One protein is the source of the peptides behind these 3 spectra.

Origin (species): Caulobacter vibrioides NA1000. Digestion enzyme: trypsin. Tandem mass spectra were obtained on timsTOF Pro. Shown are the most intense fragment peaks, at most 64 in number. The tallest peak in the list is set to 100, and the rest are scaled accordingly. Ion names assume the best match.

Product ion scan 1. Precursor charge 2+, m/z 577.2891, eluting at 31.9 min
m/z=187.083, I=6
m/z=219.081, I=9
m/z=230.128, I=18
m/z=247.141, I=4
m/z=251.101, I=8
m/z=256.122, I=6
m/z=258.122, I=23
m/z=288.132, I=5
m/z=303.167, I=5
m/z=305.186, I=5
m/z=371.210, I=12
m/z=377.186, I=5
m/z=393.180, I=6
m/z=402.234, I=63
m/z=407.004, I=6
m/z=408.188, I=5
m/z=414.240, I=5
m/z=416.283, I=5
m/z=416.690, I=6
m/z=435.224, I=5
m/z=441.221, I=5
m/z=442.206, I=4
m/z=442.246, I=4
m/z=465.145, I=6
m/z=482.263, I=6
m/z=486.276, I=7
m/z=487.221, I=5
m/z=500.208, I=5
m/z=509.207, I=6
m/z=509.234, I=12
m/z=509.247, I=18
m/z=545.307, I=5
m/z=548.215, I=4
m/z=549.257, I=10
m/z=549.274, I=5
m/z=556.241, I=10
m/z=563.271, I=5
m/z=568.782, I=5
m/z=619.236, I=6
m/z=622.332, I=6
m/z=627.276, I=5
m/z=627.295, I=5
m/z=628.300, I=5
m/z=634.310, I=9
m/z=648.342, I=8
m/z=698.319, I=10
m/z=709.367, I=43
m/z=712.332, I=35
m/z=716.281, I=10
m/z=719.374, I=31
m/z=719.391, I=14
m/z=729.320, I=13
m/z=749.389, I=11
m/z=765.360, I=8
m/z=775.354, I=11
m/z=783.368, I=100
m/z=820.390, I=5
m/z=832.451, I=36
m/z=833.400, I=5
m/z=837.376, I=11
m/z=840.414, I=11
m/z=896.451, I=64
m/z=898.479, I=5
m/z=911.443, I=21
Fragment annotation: y3 305.19; y4 402.23; y5 549.27; y6 712.33; y7 783.37; y8 896.45; b2 258.12; b3 371.21; b4 442.25; y7-CH4SO 719.37; y7-H2O 765.36; y8-CH4SO 832.45; a2 230.13; precursor-NH3++ 568.78; YM[Oxidation]PT internal 509.21
Matches:
#1 AWIAYM[Oxidation]PTGK | high
Another precursor seems to contribute: FIHDESFGTAAYMDK/3 at m/z 577.93, with y3 393.18; y4 556.24; y5 627.28; y6 698.32; b6 729.32

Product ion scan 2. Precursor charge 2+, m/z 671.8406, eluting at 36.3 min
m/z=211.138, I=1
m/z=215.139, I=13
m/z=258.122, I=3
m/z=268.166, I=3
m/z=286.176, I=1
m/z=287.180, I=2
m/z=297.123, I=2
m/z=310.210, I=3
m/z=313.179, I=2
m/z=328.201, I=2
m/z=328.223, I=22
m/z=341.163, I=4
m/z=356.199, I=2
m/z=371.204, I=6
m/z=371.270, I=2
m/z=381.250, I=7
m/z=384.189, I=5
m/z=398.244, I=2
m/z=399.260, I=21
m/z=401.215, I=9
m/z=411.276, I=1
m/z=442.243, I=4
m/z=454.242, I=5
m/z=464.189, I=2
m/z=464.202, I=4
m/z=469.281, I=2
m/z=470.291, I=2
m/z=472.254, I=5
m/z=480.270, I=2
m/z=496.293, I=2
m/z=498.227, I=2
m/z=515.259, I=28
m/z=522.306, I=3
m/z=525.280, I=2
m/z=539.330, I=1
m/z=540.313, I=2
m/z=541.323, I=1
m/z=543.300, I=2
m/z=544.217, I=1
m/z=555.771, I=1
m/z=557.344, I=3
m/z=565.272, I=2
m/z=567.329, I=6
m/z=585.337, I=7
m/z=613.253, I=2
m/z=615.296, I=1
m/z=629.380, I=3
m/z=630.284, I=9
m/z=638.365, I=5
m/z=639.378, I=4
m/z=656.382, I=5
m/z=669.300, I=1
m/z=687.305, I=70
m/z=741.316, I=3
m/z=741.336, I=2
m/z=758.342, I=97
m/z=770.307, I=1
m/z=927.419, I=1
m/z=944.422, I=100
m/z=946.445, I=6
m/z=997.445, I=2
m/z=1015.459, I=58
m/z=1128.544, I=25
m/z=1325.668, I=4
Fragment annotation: y3 401.22; y4 515.26; y5 630.28; y6 687.31; y7 758.34; y8 944.42; y9 1015.46; y10 1128.54; b2 215.14; b3 328.22; b4 399.26; b5 585.34; b6 656.38; y3-NH3 384.19; y4-NH3 498.23; y5-NH3 613.25; y6-H2O 669.30; y7-NH3 741.32; y8-NH3++ 464.20; y9-H2O 997.45; y10-H2O++ 555.77; b3-H2O 310.21; b4-H2O 381.25; b5-H2O 567.33; b6-H2O 638.37; a5 557.34; AW internal 258.12; LAWA internal 442.24
Matches:
#1 TLLAWAGDNPER | high

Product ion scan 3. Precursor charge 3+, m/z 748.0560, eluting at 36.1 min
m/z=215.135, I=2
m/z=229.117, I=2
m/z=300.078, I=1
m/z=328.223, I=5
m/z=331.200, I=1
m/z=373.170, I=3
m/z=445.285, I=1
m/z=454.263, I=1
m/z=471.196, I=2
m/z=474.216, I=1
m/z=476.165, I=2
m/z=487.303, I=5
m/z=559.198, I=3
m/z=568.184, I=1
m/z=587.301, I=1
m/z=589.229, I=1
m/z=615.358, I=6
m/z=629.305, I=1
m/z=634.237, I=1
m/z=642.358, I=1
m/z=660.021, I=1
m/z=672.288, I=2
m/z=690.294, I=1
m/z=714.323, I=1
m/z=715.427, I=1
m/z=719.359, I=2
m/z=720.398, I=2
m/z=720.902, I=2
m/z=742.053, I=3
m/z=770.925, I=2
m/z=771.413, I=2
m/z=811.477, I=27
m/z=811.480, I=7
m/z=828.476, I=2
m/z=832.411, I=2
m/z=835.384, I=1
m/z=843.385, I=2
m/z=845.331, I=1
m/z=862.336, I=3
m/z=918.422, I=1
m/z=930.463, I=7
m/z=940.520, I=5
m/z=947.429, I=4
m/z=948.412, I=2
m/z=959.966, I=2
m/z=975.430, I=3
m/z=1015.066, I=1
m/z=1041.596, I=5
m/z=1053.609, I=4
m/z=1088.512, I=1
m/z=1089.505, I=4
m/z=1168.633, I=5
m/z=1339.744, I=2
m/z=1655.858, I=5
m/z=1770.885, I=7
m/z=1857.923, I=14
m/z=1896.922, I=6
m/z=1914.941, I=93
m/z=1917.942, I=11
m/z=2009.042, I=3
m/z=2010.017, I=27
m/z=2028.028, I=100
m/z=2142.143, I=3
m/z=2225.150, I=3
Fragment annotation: y3 331.20; y4 487.30; y5 615.36; y7 811.48; y8 940.52; y9 1053.61; y10 1168.63; y13++ 720.40; y14++ 770.93; y15 1655.86; y16 1770.89; y17 1857.92; y18 1914.94; y19 2028.03; b2 215.14; b3 328.22; b6 587.30; b19 2009.04; y18-H2O 1896.92; y19-H2O 2010.02; b5-H2O 454.26; precursor-H2O+++ 742.05; LD internal 229.12; IGSD internal 373.17; y13++ iso1 720.90
Matches:
#1 TLIGSDDTTGLDLEPVQRPSK | high

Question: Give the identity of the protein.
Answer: GTP cyclohydrolase 1 (folE, Q9AAY3).

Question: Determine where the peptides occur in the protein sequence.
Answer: TLIGSDDTTGLDLEPVQRPSK (9-29), TLLAWAGDNPER (38-49), AWIAYMPTGK (114-123).

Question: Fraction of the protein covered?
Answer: The coverage comes to 43 of 212 residues, or 20%.